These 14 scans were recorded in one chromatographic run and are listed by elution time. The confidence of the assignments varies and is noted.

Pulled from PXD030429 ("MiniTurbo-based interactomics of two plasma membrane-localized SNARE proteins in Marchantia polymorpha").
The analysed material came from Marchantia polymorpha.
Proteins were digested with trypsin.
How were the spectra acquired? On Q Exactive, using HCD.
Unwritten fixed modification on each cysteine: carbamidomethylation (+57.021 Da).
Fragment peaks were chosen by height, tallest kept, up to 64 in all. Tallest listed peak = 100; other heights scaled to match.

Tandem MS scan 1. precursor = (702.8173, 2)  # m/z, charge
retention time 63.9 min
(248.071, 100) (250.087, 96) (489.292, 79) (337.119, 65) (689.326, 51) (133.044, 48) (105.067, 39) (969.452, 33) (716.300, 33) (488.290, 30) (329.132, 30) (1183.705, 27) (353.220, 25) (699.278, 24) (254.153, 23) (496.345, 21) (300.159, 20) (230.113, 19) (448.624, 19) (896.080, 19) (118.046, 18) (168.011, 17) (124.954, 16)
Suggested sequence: AALDNACPGVVSCA [90%]
Formula: C56H93N17O21S2
Cleavages seen: 4 of 13
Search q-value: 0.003
Order not shown by the fragments: A1-C7, P8-V10, C13-A14
Assigned peaks: y2 +CA at 250.09; y3 +S at 337.12; y7 at 689.33; b7 at 716.30; b10 +PGV at 969.45; b7-17 at 699.28; int(PGV) at 254.15; int(ALD) at 300.16; int(PGVV) at 353.22; Imm-C(cam) at 133.04

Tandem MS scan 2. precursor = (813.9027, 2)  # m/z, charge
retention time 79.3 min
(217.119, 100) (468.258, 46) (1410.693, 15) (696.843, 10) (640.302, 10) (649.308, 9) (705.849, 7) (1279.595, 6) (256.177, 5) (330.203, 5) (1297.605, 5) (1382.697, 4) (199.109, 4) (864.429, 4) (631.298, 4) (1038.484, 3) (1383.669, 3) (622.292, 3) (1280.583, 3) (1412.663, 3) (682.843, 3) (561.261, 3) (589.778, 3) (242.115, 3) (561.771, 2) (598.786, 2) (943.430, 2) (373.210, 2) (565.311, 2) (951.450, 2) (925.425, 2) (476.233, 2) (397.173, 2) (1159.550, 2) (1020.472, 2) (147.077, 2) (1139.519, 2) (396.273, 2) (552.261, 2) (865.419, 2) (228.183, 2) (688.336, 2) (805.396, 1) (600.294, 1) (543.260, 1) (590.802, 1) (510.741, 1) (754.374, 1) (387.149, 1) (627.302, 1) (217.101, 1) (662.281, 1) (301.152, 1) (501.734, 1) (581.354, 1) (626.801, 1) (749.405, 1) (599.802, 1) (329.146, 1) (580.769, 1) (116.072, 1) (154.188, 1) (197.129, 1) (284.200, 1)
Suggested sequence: RVPDPPSDSSTGTLPT [99%]
Formula: C68H111N19O27
Cleavages seen: 12 of 15
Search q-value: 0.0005
Order not shown by the fragments: R1-V2, P3-D4, P6-S7
Assigned peaks: y2 +PT at 217.12; y3 +L at 330.20; y12 at 1159.55; b2 +RV at 256.18; b4 +PD at 468.26; b5 +P at 565.31; b7 +PS at 749.41; b8 +D at 864.43; b9 +S at 951.45; b9^2 at 476.23; b10 +S at 1038.48; b11 +T at 1139.52; b12^2 +G at 598.79; b13 +T at 1297.61; b13^2 at 649.31; b14 +L at 1410.69; b14^2 at 705.85; b15^2 +P at 754.37; y2-18 at 199.11; b10-18 at 1020.47; b10-18^2 at 510.74; b11-18^2 at 561.26; b12-18^2 at 589.78; b13-18 at 1279.60; b13-17 at 1280.58; b13-18^2 at 640.30; b14-18^2 at 696.84; a2 at 228.18; a14 at 1382.70; precursor-17^2 at 805.40; int(VP) at 197.13; int(TGTL) at 373.21; int(DPPS) at 397.17

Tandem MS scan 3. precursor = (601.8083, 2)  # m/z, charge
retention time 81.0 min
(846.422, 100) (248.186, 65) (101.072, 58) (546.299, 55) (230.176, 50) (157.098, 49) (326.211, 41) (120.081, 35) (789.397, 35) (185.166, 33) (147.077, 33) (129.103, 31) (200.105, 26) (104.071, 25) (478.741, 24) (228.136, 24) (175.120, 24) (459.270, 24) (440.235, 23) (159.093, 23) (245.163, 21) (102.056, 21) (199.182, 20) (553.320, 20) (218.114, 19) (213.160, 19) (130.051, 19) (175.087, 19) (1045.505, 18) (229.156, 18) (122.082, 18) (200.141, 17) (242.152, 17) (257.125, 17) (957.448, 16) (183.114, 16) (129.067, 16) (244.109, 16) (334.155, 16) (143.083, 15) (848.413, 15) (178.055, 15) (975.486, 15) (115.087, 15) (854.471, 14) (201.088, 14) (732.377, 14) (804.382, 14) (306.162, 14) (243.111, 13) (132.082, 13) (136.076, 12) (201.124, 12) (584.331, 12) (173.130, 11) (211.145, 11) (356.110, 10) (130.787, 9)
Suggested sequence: VGAQGGWSGQVR with an M+1 precursor [99%]
Formula: C51H80N18O16
Cleavages seen: 8 of 11
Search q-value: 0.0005
Order not shown by the fragments: V1-G2, G9-V11
Assigned peaks: y1 +R at 175.12; y4 +GQV at 459.27; y5 +S at 546.30; y6 +W at 732.38; y7 +G at 789.40; y8 +G at 846.42; y10 +AQ at 1045.51; b2 +VG at 157.10; b3 +A at 228.14; y9-17 at 957.45; y9-18^2 at 478.74; a2 at 129.10; a3 at 200.14; int(QGG) at 243.11; int(GAQ) at 257.13; Imm-Q at 101.07; Imm-W at 159.09

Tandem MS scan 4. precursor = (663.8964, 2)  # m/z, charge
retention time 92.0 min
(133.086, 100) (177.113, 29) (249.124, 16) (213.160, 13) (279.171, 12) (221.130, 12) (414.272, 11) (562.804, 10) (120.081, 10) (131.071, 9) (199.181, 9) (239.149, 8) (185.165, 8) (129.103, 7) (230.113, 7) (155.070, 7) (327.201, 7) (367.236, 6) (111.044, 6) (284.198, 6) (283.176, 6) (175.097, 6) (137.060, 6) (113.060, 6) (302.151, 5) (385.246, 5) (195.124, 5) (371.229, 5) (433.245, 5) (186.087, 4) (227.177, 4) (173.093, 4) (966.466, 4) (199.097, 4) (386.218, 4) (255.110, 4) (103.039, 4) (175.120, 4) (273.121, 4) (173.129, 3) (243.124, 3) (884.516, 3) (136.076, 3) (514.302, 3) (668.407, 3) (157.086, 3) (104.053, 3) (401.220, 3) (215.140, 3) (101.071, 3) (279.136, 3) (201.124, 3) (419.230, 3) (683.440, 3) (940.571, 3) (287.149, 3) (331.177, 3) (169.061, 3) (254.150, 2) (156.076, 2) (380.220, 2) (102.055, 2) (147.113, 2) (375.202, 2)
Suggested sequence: GQSLSGIAVVPVAK with an M+1 precursor [55%]
Assigned peaks: y1 +K at 147.11; y4 +PVA at 414.27; y7 +AVV at 683.44; y10 +SGI at 940.57; b2 +GQ at 186.09; b3 +S at 273.12; y1-18 at 129.10; y2-17 at 201.12; b2-17 at 169.06; b3-18 at 255.11; Imm-Q at 101.07

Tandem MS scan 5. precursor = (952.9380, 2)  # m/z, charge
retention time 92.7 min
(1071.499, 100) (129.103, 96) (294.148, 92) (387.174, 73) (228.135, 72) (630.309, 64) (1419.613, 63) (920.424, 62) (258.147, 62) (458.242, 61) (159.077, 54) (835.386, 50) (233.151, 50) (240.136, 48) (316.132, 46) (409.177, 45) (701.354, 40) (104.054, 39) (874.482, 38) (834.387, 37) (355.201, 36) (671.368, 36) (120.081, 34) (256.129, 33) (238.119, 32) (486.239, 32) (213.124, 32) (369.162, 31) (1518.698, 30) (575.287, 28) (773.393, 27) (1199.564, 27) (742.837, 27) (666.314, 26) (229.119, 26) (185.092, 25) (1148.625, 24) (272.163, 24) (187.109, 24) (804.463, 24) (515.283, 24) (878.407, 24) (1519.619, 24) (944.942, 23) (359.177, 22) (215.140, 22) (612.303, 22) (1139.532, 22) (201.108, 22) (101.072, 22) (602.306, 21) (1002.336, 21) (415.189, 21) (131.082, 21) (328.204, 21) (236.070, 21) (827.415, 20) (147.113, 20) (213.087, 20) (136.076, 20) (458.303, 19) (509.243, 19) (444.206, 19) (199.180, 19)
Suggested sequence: SAVEKDASSFTDASVDM(ox)K with an M+1 precursor [99%]
Formula: C78H126N20O33S
Cleavages seen: 9 of 17
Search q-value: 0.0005
Order not shown by the fragments: S1-A2, E4-K5, S8-D12, A13-V15
Assigned peaks: y1 +K at 147.11; y2 +M(ox) at 294.15; y3 +D at 409.18; y6 +ASV at 666.31; b2 +SA at 159.08; b3 +V at 258.15; b5 +EK at 515.28; b6 +D at 630.31; b7 +A at 701.35; y1-18 at 129.10; y11-64 at 1139.53; b3-18 at 240.14; b6-18 at 612.30; a2 at 131.08; Imm-M at 104.05; Imm-F at 120.08

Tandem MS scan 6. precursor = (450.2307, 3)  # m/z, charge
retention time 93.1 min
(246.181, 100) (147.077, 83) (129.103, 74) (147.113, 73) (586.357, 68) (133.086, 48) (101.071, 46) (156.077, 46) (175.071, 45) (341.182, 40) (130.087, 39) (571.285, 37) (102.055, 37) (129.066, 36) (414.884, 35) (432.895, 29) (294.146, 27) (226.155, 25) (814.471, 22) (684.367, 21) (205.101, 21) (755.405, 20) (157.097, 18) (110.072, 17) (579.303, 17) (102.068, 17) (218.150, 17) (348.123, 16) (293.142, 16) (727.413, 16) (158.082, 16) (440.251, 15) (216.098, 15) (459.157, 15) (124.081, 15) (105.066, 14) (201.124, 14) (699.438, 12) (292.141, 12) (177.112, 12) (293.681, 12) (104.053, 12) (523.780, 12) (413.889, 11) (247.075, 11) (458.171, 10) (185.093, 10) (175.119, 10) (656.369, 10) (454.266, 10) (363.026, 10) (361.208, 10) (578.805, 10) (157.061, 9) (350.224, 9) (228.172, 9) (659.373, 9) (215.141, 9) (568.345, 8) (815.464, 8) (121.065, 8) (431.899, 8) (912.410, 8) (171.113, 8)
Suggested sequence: SSQTMDIPKDVK [99%]
Formula: C56H97N15O21S
Cleavages seen: 8 of 11
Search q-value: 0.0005
Order not shown by the fragments: T4-M5, P8-K9
Assigned peaks: y1 +K at 147.11; y2 +V at 246.18; y3 +D at 361.21; y5 +PK at 586.36; y5^2 at 293.68; y6 +I at 699.44; y6^2 at 350.22; y7 +D at 814.47; y9^2 +TM at 523.78; b2 +SS at 175.07; y1-18 at 129.10; y1-17 at 130.09; y2-18 at 228.17; y5-18 at 568.35; y10-18^2 at 578.81; y10-17^2 at 579.30; b2-18 at 157.06; a2 at 147.08; int(PKD) at 341.18; int(TMD) at 348.12; int(PKDV) at 440.25; int(DIPK) at 454.27; Imm-Q at 101.07; Imm-M at 104.05

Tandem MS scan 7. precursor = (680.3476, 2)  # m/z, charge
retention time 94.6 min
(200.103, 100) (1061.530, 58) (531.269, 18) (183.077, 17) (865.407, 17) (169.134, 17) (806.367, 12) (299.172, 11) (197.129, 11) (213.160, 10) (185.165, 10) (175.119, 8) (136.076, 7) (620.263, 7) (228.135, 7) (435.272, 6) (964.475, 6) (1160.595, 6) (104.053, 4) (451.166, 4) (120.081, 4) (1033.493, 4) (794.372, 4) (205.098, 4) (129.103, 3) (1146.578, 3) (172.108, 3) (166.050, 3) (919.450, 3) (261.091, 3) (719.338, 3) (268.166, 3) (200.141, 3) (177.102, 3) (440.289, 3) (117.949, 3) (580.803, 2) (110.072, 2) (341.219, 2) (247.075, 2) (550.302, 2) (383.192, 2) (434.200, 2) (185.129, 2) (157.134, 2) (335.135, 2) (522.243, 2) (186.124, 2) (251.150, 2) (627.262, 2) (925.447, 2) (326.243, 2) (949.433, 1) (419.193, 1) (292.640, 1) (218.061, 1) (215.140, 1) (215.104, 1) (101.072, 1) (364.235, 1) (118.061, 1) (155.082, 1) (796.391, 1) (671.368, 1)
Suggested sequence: AQVPVADEDLFR [99%]
Formula: C60H94N16O20
Cleavages seen: 8 of 11
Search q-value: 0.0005
Order not shown by the fragments: A1-Q2, D7-E8, L10-F11
Assigned peaks: y1 +R at 175.12; y3 +LF at 435.27; y4 +D at 550.30; y6 +DE at 794.37; y7 +A at 865.41; y8 +V at 964.48; y9 +P at 1061.53; y9^2 at 531.27; y10 +V at 1160.60; y10^2 at 580.80; b2 +AQ at 200.10; b3 +V at 299.17; b2-17 at 183.08; a2 at 172.11; int(VP-28) at 169.13; int(VP) at 197.13; int(QV-28) at 200.14; int(QV) at 228.14; int(PVA) at 268.17; int(PVAD) at 383.19; int(PVADED) at 627.26; Imm-Q at 101.07; Imm-F at 120.08

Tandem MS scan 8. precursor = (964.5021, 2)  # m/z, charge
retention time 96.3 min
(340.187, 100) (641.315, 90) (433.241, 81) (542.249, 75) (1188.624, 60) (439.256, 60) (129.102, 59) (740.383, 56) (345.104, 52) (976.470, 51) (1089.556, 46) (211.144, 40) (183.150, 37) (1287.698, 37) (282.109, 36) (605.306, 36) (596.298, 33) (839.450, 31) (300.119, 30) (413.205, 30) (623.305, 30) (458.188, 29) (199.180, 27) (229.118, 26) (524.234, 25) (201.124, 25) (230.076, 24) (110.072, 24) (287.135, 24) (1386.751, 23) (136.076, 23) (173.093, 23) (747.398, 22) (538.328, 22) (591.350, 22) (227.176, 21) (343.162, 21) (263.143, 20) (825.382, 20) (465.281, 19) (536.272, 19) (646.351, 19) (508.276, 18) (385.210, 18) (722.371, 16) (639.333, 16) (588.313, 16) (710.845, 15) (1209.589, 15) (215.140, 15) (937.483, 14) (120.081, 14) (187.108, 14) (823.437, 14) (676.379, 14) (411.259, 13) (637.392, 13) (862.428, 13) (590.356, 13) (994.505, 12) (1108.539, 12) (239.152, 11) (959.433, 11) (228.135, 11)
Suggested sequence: DSPLEVVVINDTGGVKQAS [99%]
Formula: C82H138N22O31
Cleavages seen: 11 of 18
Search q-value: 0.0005
Order not shown by the fragments: D1-P3, G13-V15, K16-S19
Assigned peaks: y4 at 433.24; y7 +GGV at 646.35; y8 +T at 747.40; y9 +D at 862.43; y10 +N at 976.47; y11 +I at 1089.56; y12 +V at 1188.62; y13 +V at 1287.70; y14 +V at 1386.75; b3 +DSP at 300.12; b4 +L at 413.21; b5 +E at 542.25; b6 +V at 641.32; b7 +V at 740.38; b8 +V at 839.45; y3-18 at 287.14; y10-17 at 959.43; y11-18^2 at 536.27; b3-18 at 282.11; b5-18 at 524.23; b6-18 at 623.31; b7-18 at 722.37; a4 at 385.21; int(PL-28) at 183.15; int(EV-28) at 201.12; int(PL) at 211.14; int(IN) at 228.14; int(EV) at 229.12; int(ND) at 230.08; int(PLE) at 340.19; int(IND) at 343.16; int(PLEV) at 439.26; int(PLEVV) at 538.33; int(PLEVVV) at 637.39

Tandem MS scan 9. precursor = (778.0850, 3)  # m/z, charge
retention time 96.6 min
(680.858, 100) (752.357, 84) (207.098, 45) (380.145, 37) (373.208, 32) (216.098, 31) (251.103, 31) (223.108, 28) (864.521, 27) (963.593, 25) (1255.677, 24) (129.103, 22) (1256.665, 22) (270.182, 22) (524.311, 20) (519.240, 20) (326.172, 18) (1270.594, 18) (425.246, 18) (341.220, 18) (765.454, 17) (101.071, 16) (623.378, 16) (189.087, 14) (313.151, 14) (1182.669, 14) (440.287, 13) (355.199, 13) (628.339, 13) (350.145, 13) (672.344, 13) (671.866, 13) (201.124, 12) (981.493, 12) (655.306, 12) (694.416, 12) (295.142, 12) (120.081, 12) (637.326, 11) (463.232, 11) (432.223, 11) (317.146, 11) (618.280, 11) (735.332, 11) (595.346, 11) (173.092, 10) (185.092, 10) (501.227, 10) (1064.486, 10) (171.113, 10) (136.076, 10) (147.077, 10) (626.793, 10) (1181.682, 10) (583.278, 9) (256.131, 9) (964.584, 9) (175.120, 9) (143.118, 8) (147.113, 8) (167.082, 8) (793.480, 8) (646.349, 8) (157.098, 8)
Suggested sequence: VGLVAPIDVVVPPGNTGLDPSQTS [90%]
Formula: C103H170N26O35
Cleavages seen: 9 of 23
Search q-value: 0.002
Order not shown by the fragments: V1-G2, V4-A5, P6-D8, P12-D19, P20-Q22, T23-S24
Assigned peaks: y2 +TS at 207.10; y5 +PSQ at 519.24; y13 at 1270.59; b2 +VG at 157.10; b3 +L at 270.18; b5 +VA at 440.29; b8 +PID at 765.45; b9 +V at 864.52; b10 +V at 963.59; y2-18 at 189.09; y3-18 at 317.15; y5-18 at 501.23; a2 at 129.10; int(PSQ-18) at 295.14; int(PSQ) at 313.15; int(PID) at 326.17; int(GLVA) at 341.22; int(PIDVV) at 524.31; int(PIDVVV) at 623.38; Imm-Q at 101.07

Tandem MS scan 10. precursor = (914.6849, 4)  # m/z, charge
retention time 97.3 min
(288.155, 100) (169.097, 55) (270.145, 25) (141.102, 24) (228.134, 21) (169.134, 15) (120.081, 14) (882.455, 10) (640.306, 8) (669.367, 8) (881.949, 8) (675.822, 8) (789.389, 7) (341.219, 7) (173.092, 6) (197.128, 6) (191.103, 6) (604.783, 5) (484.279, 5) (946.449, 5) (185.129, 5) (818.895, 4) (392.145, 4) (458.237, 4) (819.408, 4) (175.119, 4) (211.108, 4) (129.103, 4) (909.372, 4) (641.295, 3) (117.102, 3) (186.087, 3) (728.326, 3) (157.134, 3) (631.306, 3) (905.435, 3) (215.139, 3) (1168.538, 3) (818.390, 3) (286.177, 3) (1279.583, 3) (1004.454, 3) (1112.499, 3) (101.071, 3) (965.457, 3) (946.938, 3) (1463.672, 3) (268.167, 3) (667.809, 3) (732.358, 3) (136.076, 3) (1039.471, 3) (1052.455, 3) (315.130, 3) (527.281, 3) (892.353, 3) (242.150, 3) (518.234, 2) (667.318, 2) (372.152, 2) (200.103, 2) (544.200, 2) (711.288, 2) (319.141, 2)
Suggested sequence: VQLADKYM(ox)NEAALGDANADAIAQGNFFEDAPVPAT with an M+2 precursor [85%]; alternatively VQLADKYM(ox)NEAALGDAN(deam)ADAIAQGNFFEDAPVPAT with an M+1 precursor [5%]
Formula: C159H241N41O56S
Cleavages seen: 15 of 34
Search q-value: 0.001
Order not shown by the fragments: V1-Q2, A4-D5, K6-M8, N9-E10, G14-D15, A16-A20, A22-F26, F27-A30, P31-V32, A34-T35
Assigned peaks (best match): y2 +AT at 191.10; y3 +P at 288.16; y5 +PV at 484.28; y9 at 946.45; y14 at 1463.67; b2 +VQ at 228.13; b3 +L at 341.22; b5 +AD at 527.28; b8 +KYM(ox) at 965.46; b10^2 +NE at 604.78; b11 +A at 1279.58; b11^2 at 640.31; b12^2 +A at 675.82; b13^2 +L at 732.36; b15^2 +GD at 818.39; b20^2 at 1039.47; y2-18 at 173.09; y3-18 at 270.15; b2-17 at 211.11; b11-18^2 at 631.31; b12-17^2 at 667.32; int(AP-28) at 141.10; int(LA-28) at 157.13; int(AP) at 169.10; int(PV-28) at 169.13; int(LA) at 185.13; int(AN) at 186.09; int(PV) at 197.13; int(AQ) at 200.10; int(QL) at 242.15; int(APV) at 268.17; int(NEA) at 315.13; int(GNF) at 319.14; int(DANA) at 372.15; int(FED) at 392.15; Imm-Q at 101.07; Imm-F at 120.08; Imm-Y at 136.08; b15^2 13C at 818.90

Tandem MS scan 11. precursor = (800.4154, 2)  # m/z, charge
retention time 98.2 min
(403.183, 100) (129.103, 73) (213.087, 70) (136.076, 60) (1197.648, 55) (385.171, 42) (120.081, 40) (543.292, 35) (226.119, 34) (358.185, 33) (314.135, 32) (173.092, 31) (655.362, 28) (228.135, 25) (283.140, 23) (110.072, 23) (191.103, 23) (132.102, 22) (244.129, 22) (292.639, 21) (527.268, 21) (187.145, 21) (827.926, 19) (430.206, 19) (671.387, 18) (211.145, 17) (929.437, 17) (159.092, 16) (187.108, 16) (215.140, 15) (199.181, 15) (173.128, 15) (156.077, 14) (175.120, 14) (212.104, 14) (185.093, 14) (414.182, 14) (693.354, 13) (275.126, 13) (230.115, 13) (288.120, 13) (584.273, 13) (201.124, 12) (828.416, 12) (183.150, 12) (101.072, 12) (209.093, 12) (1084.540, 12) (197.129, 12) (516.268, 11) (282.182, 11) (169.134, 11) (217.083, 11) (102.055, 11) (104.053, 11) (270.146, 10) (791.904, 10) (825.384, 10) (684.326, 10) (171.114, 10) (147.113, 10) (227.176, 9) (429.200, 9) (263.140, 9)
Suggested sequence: DKWLKPGGAMLPDTA [99%]
Formula: C72H114N18O21S
Cleavages seen: 7 of 14
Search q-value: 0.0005
Order not shown by the fragments: D1-K2, P6-M10, P12-D13, T14-A15
Assigned peaks: y2 +TA at 191.10; y4 +PD at 403.18; y5 +L at 516.27; y10 at 929.44; b2 +DK at 244.13; b3 +W at 430.21; b4 +L at 543.29; b5 +K at 671.39; b11 at 1197.65; y2-18 at 173.09; y3-18 at 288.12; y4-18 at 385.17; b2-18 at 226.12; precursor-17^2 at 791.90; int(PGG) at 212.10; int(PGGA) at 283.14; int(PDT) at 314.14; int(PGGAM) at 414.18; int(PGGAML) at 527.27; Imm-M at 104.05; Imm-W at 159.09

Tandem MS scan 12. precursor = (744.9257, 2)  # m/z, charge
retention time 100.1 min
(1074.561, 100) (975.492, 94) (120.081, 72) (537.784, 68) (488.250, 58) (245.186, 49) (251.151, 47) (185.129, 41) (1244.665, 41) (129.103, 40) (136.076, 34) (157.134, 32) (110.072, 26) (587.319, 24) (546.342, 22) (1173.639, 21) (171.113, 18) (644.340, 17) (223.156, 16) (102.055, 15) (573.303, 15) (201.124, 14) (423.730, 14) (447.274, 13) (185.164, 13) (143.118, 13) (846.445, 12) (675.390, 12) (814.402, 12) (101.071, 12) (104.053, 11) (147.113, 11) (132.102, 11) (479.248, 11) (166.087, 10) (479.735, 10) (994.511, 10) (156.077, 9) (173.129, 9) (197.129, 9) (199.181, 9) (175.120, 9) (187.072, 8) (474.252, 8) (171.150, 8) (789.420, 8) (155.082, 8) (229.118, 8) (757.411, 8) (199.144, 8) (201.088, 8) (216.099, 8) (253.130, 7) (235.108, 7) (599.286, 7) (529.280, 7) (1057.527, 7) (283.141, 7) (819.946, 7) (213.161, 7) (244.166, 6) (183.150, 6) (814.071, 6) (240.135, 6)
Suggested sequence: HLPVVENGEVVALL [99%]
Formula: C68H113N17O20
Cleavages seen: 11 of 13
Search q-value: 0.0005
Order not shown by the fragments: H1-L2, P3-V4
Assigned peaks: y1 +L at 132.10; y2 +L at 245.19; b2 +HL at 251.15; b4 +PV at 447.27; b5 +V at 546.34; b6 +E at 675.39; b7 +N at 789.42; b8 +G at 846.45; b8^2 at 423.73; b9 +E at 975.49; b9^2 at 488.25; b10 +V at 1074.56; b10^2 at 537.78; b11 +V at 1173.64; b11^2 at 587.32; b12 +A at 1244.67; b9-18^2 at 479.25; b9-17^2 at 479.74; b10-17 at 1057.53; a2 at 223.16; int(VA-28) at 143.12; int(AL-28) at 157.13; int(VA) at 171.11; int(VV-28) at 171.15; int(AL) at 185.13; int(GE) at 187.07; int(PV) at 197.13; int(VV) at 199.14; int(VE-28) at 201.12; int(VE) at 229.12; Imm-E at 102.06; Imm-H at 110.07

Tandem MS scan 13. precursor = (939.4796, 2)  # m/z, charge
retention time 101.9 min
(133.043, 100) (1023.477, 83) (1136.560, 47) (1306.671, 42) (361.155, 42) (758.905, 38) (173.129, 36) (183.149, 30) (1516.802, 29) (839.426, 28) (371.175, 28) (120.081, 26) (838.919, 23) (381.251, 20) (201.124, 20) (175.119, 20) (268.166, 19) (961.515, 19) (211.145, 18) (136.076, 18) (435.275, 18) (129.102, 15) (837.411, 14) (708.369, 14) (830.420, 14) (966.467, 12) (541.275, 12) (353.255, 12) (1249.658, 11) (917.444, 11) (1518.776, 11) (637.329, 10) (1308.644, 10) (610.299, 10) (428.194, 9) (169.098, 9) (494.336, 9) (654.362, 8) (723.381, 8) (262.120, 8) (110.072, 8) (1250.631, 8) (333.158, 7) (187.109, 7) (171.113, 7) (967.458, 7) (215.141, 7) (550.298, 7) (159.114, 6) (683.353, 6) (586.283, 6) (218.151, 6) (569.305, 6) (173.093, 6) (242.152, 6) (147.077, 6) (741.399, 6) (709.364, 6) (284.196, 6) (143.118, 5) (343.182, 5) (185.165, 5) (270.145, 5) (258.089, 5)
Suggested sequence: SICPIGLLGEEASDFIR with an M+1 precursor [99%]
Formula: C82H133N21O27S
Cleavages seen: 11 of 16
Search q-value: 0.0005
Order not shown by the fragments: S1-I2, P4-I5, G6-L7, G9-E10, F15-I16
Assigned peaks: y1 +R at 175.12; y3 +FI at 435.28; y4 +D at 550.30; y5 +S at 637.33; y6 +A at 708.37; y7 +E at 837.41; y9 +GE at 1023.48; y10 +L at 1136.56; y12 +GL at 1306.67; y14 +PI at 1516.80; y14^2 at 758.91; y15^2 +C at 838.92; b2 +SI at 201.12; b3 +C at 361.16; b7 at 741.40; b6-18 at 610.30; b7-18 at 723.38; a2 at 173.13; a3 at 333.16; int(IG-28) at 143.12; int(IG) at 171.11; int(PI-28) at 183.15; int(PI) at 211.15; int(CP) at 258.09; int(PIG) at 268.17; int(IGL) at 284.20; int(ICP) at 371.18; int(PIGL) at 381.25; int(CPIG) at 428.19; int(PIGLL) at 494.34; Imm-F at 120.08; Imm-C(cam) at 133.04; y15^2 13C at 839.43

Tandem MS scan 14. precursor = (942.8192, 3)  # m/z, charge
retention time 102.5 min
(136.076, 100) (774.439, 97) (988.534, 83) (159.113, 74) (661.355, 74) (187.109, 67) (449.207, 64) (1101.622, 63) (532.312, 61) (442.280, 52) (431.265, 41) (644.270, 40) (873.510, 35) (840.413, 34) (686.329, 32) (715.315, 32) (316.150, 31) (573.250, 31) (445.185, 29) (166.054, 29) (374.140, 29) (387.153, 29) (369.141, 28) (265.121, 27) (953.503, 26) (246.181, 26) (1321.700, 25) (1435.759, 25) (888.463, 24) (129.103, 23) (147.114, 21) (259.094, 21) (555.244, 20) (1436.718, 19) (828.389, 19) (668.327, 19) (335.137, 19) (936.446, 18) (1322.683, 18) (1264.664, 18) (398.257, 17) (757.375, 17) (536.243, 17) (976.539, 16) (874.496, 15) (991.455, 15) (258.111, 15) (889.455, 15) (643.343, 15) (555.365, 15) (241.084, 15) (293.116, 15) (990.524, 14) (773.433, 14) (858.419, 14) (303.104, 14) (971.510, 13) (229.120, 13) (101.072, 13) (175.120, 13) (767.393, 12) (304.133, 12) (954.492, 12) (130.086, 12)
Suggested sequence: SVEEQIATIYTGVNGYLDVLETGQVK [99%]
Formula: C125H200N30O44
Cleavages seen: 20 of 25
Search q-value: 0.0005
Order not shown by the fragments: S1-V2, Y10-V13, G23-Q24
Assigned peaks: y1 +K at 147.11; y2 +V at 246.18; y4 +GQ at 431.27; y5 +T at 532.31; y6 +E at 661.36; y7 +L at 774.44; y8 +V at 873.51; y9 +D at 988.53; y10 +L at 1101.62; y11 +Y at 1264.66; y12 +G at 1321.70; y13 +N at 1435.76; b2 +SV at 187.11; b3 +E at 316.15; b4 +E at 445.19; b5 +Q at 573.25; b6 +I at 686.33; b7 +A at 757.38; b8 +T at 858.42; b9 +I at 971.51; y1-18 at 129.10; y1-17 at 130.09; y6-18 at 643.34; b5-18 at 555.24; b6-18 at 668.33; b8-18 at 840.41; b9-18 at 953.50; b9-17 at 954.49; a2 at 159.11; int(VE) at 229.12; int(EE-18) at 241.08; int(EQ) at 258.11; int(EE) at 259.09; int(YT) at 265.12; int(NGY) at 335.14; int(EEQ-18) at 369.14; int(EEQ) at 387.15; int(GYLD) at 449.21; Imm-Q at 101.07; Imm-Y at 136.08